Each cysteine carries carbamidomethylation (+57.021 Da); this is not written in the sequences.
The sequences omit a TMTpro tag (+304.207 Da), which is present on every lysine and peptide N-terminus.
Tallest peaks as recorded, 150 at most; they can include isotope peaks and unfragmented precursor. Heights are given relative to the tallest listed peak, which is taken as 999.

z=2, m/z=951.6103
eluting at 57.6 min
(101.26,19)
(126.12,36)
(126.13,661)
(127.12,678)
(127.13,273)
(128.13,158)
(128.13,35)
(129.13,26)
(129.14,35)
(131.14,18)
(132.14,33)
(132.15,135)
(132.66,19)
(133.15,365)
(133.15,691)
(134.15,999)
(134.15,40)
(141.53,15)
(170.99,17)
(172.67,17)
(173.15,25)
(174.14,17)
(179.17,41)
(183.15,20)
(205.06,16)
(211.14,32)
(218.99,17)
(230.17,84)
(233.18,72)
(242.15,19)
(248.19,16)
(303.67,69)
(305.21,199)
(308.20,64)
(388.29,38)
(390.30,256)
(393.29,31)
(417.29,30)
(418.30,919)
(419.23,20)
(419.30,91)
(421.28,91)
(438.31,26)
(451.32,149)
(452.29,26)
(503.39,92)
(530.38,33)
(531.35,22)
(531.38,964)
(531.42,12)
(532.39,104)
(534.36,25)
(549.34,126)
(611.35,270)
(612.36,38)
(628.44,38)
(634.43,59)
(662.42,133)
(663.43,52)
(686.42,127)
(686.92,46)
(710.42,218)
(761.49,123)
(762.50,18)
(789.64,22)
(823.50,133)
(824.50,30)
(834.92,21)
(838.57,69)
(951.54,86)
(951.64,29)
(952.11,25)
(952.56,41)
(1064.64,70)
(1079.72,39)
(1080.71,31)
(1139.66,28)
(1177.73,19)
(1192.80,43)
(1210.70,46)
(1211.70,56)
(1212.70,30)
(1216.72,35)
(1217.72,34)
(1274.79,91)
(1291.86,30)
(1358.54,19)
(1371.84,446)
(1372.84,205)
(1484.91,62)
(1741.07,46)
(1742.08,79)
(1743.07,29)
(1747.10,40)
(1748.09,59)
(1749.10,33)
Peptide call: LLPPLLQIVCK
ID confidence: 99%
Could also be: n/a
Mods: only the fixed ones | Formula: C77[13C]14H158N16[15N]4O20S | Mass error: +1.4 ppm | Explained intensity: 85% | Cleavages seen: 9 of 10 | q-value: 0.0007 | Source protein: Importin-4 (IPO4, Q8TEX9) | Protein positions: 391-401 | Neutral mass: 1901.206 Da | Residues the ladder does not order: L6-Q7
Assigned peaks:
451.32  y1
611.35  y2
710.42  y3
823.50  y4
1064.64  y6
1177.73  y7
1274.79  y8
1371.84  y9
686.42  y9++
1484.91  y10
418.30  b1
531.38  b2
628.44  b3
838.57  b5
1079.72  b7
1192.80  b8
1291.86  b9
390.30  a1
503.39  a2
183.15  internal LP-CO
211.14  internal LP
242.15  internal LQ
308.20  internal LPP
421.28  internal LPPL
452.29  internal PLLQ
549.34  internal PPLLQ
662.42  internal PPLLQI
305.21  whole tag
126.12  tag reporter
126.13  tag reporter
127.12  tag reporter
127.13  tag reporter
128.13  tag reporter
128.13  tag reporter
129.13  tag reporter
129.14  tag reporter
131.14  tag reporter
132.14  tag reporter
132.15  tag reporter
133.15  tag reporter
133.15  tag reporter
134.15  tag reporter
134.15  tag reporter
419.30  b1 13C
532.39  b2 13C
612.36  y2 13C
663.43  internal PPLLQI 13C
686.92  y9++ 13C
824.50  y4 13C
1080.71  b7 13C
1372.84  y9 13C

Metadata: The sample is from Homo sapiens. Proteolysis was carried out with trypsin. Acquisition: HCD on Q Exactive HF.